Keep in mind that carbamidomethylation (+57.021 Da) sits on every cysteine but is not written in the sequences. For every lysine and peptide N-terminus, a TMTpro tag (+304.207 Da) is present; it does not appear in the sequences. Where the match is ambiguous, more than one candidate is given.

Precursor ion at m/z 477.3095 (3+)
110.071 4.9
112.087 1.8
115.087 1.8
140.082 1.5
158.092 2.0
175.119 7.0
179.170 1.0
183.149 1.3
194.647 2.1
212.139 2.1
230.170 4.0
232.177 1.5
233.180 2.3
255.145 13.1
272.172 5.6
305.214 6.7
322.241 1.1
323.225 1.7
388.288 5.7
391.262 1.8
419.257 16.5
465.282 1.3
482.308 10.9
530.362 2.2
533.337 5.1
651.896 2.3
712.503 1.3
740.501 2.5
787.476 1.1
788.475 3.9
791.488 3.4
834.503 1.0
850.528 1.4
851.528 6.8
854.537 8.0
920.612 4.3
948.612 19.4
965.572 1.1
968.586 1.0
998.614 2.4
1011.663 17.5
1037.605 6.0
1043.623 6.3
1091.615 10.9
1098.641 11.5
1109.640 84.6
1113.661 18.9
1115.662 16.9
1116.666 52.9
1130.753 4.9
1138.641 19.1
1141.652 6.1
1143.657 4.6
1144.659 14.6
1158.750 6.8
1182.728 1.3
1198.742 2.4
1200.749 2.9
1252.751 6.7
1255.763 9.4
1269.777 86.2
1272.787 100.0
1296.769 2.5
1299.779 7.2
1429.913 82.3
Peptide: NPKPLPR
Confidence in the match: probable
Mods: only the fixed ones; Elemental formula: C53[13C]14H114N14[15N]4O15; Calculated monoisotopic mass: 1428.9062 Da; Precursor mass error: +0.3 ppm; Explained intensity: 27%; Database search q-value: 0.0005; Measured neutral mass: 1428.907 Da
Assigned peaks:
- precursor, 1429.913
- b3, 948.612
- y6, 1011.663
- b1, 419.257
- y2-17, 255.145
- y4, 482.308
- y1, 175.119
- b5, 1158.750
- tag ion, 305.214
- y2, 272.172
- a5, 1130.753
- a3, 920.612
- y1-17, 158.092
- a1, 391.262
- immonium R-17, 112.087
- y4-17, 465.282

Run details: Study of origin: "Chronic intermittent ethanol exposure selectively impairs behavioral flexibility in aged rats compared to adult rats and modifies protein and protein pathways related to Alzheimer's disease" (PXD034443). The sample under study is from Rattus norvegicus. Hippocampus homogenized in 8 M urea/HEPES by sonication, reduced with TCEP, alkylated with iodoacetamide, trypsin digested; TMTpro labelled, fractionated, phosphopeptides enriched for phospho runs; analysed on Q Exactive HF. Sample details: material: hippocampus; time: aged (70 weeks old at start); tmt mix: ethanol gavage and water gavage rats; fraction: 14. Digest: trypsin. Instrument | Q Exactive HF.